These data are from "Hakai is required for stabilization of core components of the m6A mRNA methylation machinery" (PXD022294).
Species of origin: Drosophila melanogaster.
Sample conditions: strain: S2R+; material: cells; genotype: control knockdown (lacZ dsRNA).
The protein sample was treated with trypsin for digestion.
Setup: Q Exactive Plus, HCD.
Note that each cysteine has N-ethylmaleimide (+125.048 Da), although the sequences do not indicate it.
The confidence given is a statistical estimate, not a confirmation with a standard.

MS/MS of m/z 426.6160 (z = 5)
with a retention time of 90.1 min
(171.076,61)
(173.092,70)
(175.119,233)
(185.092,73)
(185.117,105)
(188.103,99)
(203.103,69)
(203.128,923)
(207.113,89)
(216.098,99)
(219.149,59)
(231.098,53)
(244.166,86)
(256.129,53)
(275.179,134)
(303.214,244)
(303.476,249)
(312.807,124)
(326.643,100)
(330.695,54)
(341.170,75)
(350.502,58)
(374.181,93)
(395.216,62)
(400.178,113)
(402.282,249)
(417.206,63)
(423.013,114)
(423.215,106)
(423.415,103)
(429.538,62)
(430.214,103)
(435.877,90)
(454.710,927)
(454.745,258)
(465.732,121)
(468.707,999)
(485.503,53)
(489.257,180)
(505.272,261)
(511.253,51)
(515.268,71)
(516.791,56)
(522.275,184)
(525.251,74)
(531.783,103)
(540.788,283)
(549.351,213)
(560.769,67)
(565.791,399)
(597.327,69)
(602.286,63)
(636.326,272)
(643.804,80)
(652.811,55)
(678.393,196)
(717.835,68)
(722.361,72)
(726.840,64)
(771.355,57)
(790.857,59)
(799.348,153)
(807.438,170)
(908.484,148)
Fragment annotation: 175.119 -> y1 +R; 303.214 -> y2 +K; 402.282 -> y3 +V; 549.351 -> y4 +F; 275.179 -> y4 2+; 678.393 -> y5 +E; 807.438 -> y6 +E; 908.484 -> y7 +T; 454.745 -> y7 2+; 505.272 -> y8 2+ +T; 540.788 -> y9 2+ +A; 597.327 -> y10 2+ +I; 326.643 -> b5 2+; 799.348 -> b6 +F; 400.178 -> b6 2+; 468.707 -> b7 2+ +H; 312.807 -> b7 3+; 525.251 -> b8 2+ +I; 350.502 -> b8 3+; 560.769 -> b9 2+ +A; 374.181 -> b9 3+; 790.857 -> b13 2+; 330.695 -> y5-H2O 2+; 395.216 -> y6-H2O 2+; 531.783 -> y9-H2O 2+; 602.286 -> b10-H2O 2+; 652.811 -> b11-H2O 2+; 771.355 -> a6; 423.013 -> precursor-H2O 5+; 423.215 -> precursor-NH3 5+; 173.092 -> int AT; 185.092 -> int TT-H2O; 203.103 -> int TT; 231.098 -> int TE; 423.415 -> precursor-NH3 5+ M+1
Possible peptides:
- HQDRDFHIATTEEFVKR (0.99)
Molecular formula: C93H141N29O29
Precursor mass error: -0.6 ppm
Explained intensity: 52%
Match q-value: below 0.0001
Observed mass: 2128.044 Da